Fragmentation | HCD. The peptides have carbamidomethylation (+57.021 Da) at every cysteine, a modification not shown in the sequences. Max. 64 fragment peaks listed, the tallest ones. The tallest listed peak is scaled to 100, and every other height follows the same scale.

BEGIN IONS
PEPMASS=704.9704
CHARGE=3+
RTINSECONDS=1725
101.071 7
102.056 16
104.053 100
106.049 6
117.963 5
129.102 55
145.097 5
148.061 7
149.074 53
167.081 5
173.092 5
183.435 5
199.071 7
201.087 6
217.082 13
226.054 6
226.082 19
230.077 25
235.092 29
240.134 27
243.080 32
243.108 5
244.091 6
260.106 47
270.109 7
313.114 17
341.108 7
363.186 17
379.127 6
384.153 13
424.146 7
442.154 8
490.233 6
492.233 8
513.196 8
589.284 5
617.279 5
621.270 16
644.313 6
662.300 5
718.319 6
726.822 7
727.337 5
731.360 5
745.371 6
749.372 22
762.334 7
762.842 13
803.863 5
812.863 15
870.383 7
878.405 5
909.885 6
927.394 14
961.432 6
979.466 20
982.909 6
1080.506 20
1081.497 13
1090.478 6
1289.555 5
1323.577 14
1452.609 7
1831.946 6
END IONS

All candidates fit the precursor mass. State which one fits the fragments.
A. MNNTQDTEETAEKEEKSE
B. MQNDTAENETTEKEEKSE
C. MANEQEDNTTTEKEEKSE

(B)
In terms of matched b and y ions, the counts are 8 for A, 19 for B and 10 for C.

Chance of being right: 0.99
What each peak is: imm. Q 101.071; imm. E 102.056; imm. M 104.053; y1 148.061; y3-18^2 173.092; internal-AE 201.087; y2-18 217.082; internal-EN-18 226.082; internal-ND 230.077; y2 235.092; b2-17 243.080; internal-QN 243.108; internal-EN 244.091; b2 260.106; y3 363.186; y8^2 490.233; y4 492.233; y5 621.270; y11^2 662.300; y12-17^2 718.319; y12^2 726.822; y6-18 731.360; y6 749.372; y13^2 762.334; y13^2 isotope 762.842; y14-18^2 803.863; y14^2 812.863; y15^2 870.383; y7 878.405; y16^2 927.394; y8-18 961.432; y8 979.466; y17-17^2 982.909; y9 1080.506; y11 1323.577; y12 1452.609